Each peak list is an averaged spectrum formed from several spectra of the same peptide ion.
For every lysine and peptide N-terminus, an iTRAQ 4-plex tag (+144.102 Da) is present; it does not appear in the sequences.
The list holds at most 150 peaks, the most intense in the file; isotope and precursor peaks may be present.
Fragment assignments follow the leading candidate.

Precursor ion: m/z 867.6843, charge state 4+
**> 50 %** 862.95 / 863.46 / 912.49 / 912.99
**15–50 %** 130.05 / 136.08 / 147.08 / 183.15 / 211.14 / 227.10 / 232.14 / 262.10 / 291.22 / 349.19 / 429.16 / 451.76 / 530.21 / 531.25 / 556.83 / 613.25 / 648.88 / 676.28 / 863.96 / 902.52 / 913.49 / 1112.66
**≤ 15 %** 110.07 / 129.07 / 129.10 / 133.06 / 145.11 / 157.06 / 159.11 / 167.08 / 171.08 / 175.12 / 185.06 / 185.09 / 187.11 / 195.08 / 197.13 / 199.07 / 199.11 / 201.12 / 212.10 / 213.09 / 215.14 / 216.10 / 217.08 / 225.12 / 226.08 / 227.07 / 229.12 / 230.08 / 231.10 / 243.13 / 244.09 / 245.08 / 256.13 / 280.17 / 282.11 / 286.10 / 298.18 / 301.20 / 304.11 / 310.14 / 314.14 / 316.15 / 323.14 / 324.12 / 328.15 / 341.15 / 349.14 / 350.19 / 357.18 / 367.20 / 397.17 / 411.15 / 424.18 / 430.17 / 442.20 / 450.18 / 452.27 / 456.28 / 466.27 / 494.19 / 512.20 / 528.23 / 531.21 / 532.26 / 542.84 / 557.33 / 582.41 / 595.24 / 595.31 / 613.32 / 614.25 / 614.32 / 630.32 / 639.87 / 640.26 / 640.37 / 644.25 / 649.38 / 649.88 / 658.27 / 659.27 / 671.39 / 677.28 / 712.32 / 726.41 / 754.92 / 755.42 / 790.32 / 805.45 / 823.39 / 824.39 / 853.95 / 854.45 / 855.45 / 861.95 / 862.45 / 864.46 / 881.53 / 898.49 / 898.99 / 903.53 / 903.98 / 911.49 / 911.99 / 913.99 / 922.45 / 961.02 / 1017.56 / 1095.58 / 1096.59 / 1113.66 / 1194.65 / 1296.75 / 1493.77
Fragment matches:
129.07,y1-H2O
130.05,y1-NH3
145.11,intact tag
147.08,y1
159.11,int SV-CO
167.08,int PS-H2O
183.15,int PL-CO
185.09,int PS
187.11,int SV
197.13,int VP
199.07,int DT-H2O
199.11,int PE-CO
201.12,int LS
211.14,int PL
212.10,int NP
213.09,int PD
215.14,int EI-CO
217.08,int DT
225.12,int EI-H2O
227.10,int PE
229.12,int VE
231.10,int ET
232.14,b1
243.13,int EI
244.09,y2-H2O
245.08,y2-NH3
262.10,y2
280.17,int LPS-H2O
286.10,int TSD-H2O
298.18,int LPS
301.20,a2
304.11,int TSD
310.14,int PET-H2O
314.14,int PDT
316.15,int TDV
323.14,int ENP-H2O
328.15,int PET
341.15,int ENP
349.14,y3
357.18,int IEN
397.17,int PSPD
429.16,int PDTD
430.17,int PDTD M+1
442.20,int NPET
450.18,y4
451.76,b6(2+)
452.27,b6(2+) M+1
528.23,int PDTDV
530.21,int PETSD
531.21,int PETSD M+1
531.25,b4
532.26,b4 M+1
556.83,b8(2+)
557.33,b8(2+) M+1
582.41,int VKPL
613.25,int PSPDTD
613.32,int PLSSVE
614.25,int PSPDTD M+1
614.32,int PLSSVE M+1
630.32,b5
639.87,b10-H2O(2+)
640.37,b10-H2O(2+) M+1
648.88,b10(2+)
649.38,b10(2+) M+1
649.88,b10(2+) M+2
658.27,y6-H2O
659.27,y6-H2O M+1
671.39,int PSDVK
676.28,y6
677.28,y6 M+1
754.92,b12(2+)
755.42,b12(2+) M+1
790.32,y7
805.45,b13(2+)
853.95,b14-H2O(2+)
854.45,b14-H2O(2+) M+1
862.95,b14(2+)
863.46,b14(2+) M+1
863.96,b14(2+) M+2
864.46,b14(2+) M+3
902.52,b6
903.53,b6 M+1
912.49,b15(2+)
912.99,b15(2+) M+1
913.49,b15(2+) M+2
913.99,b15(2+) M+3
961.02,b16(2+)
1017.56,b17(2+)
1095.58,b19-H2O(2+)
1112.66,b8
1113.66,b8 M+1
1296.75,b10
Likeliest peptide: SPSDVKPLPSPDTDVPLSSVEIENPETSDQ (prob. 0.99)
Modifications: only the fixed ones
Monoisotopic mass: 3466.7083 Da
Order not shown by the fragments: P2-D4, P7-L8, P9-S10, P11-D12, S18-E23, P25-E26

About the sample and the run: Organism of origin: Plasmodium falciparum. Precursors were fragmented using HCD.